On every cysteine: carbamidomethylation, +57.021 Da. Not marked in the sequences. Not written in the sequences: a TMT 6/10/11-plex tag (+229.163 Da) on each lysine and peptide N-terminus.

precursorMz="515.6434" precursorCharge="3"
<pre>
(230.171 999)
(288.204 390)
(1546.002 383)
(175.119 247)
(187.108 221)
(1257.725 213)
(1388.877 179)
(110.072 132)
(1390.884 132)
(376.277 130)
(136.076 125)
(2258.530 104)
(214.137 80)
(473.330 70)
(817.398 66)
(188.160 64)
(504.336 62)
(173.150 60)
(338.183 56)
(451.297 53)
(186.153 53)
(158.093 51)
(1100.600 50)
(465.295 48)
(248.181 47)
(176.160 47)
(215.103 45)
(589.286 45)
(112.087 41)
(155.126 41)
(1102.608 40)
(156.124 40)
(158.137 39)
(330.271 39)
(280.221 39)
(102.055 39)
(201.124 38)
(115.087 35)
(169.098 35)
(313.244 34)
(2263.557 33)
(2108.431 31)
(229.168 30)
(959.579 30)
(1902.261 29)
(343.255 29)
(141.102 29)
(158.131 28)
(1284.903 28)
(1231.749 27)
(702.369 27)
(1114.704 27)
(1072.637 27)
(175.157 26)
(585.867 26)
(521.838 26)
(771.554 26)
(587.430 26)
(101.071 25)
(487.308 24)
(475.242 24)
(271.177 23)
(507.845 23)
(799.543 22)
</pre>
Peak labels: 175.119: y1, 288.204: y2, 343.255: b1, 771.554: b3, 1257.725: b7, 158.093: y1-NH3, 271.177: y2-NH3, 101.071: Imm-Q, 102.055: Imm-E, 112.087: Imm-R-NH3, 230.171: whole tag
Best candidate: LAKENQDIR
Conf.: 95%
Other possibilities: none found
Modified residues: only the fixed ones
Elemental formula: C61[13C]8H119N17[15N]2O20
Calculated mass: 1543.9088 Da
Protein match: Pre-B-cell leukemia transcription factor-interacting protein 1 (PBXIP1, Q96AQ6)
Protein positions: 275-283
Species: Homo sapiens
Observed mass: 1543.908 Da
Residues the ladder does not order: A2-K3, E4-D7

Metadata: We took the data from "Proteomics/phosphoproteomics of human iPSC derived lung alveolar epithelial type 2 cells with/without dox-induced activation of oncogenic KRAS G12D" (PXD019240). Organism(s): Homo sapiens. The proteins underwent trypsin digestion. Measurements were performed with Q Exactive HF-X as the instrument. Fragment peaks have been charge-reduced to 1+ wherever their charge could be determined.